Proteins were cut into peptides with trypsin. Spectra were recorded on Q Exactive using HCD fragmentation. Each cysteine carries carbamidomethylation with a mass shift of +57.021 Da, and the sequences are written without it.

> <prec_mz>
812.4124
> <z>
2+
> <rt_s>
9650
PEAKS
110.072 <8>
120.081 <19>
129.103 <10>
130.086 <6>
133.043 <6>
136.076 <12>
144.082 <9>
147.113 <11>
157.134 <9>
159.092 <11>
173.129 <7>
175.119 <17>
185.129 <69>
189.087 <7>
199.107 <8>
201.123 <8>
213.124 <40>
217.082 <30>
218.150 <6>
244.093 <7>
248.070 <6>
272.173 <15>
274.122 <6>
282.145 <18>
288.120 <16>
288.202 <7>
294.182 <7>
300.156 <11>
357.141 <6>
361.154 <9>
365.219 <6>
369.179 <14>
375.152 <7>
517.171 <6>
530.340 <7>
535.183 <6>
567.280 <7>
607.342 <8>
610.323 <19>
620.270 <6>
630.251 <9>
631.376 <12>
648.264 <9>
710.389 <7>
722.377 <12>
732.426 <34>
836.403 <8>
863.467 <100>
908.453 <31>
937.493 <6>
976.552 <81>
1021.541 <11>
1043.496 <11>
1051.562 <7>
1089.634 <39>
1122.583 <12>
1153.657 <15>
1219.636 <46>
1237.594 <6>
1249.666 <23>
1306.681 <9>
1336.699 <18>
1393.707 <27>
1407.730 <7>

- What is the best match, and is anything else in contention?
  TDASCLIMTTEILR (fairly confident, 90%)

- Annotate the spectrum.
  133.04,Imm-C(cam)
175.12,y1
189.09,a2
217.08,b2
248.07,int SC
274.12,int CL
288.12,b3
288.20,y2
357.14,b4-H2O
361.15,int SCL
375.15,b4
517.17,b5-H2O
535.18,b5
620.27,a6
630.25,b6-H2O
631.38,y5
648.26,b6
732.43,y6
863.47,y7
976.55,y8
1089.63,y9
1249.67,y10
1336.70,y11
1407.73,y12